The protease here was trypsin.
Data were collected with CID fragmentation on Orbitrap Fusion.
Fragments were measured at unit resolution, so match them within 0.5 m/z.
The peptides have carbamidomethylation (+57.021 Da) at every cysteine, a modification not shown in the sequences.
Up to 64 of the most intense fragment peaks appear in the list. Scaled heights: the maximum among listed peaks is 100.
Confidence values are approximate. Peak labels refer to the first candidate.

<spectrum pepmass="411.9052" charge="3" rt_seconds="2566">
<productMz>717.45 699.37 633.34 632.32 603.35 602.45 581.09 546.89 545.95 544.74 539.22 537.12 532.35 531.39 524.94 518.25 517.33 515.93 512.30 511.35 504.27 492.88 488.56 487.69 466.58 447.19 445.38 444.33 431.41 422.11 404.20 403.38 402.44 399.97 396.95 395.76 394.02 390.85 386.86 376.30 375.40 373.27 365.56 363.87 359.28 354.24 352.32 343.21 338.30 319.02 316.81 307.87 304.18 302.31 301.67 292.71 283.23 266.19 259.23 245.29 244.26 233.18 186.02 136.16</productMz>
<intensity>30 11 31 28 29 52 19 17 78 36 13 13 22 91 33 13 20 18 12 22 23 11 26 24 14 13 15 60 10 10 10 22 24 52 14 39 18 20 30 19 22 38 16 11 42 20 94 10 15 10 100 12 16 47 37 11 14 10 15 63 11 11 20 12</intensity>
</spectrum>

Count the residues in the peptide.
It has 12 residues.

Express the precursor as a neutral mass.
1232.694 Da, obtained as 3 × (m/z − 1.00728).

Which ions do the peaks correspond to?
- 373.27: y3
- 444.33: y4
- 531.39: y5
- 602.45: y6
- 301.67: y6 2+
- 717.45: y7
- 359.28: y7 2+
- 524.94: y10 2+
- 354.24: b4
- 517.33: b5
- 259.23: b5 2+
- 632.32: b6
- 316.81: b6 2+
- 352.32: b7 2+
- 395.76: b8 2+
- 431.41: b9 2+
- 487.69: b10 2+
- 544.74: b11 2+
- 136.16: imm(Y)
- 445.38: y4 isotope
- 532.35: y5 isotope

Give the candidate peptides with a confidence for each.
{"GKAPYDASALLK": 0.99}

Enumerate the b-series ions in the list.
b4, b5, b6, b7, b8, b9, b10 and b11.

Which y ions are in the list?
y3, y4, y5, y6, y7 and y10.

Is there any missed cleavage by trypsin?
The chain stayed uncut after K2, which makes 1.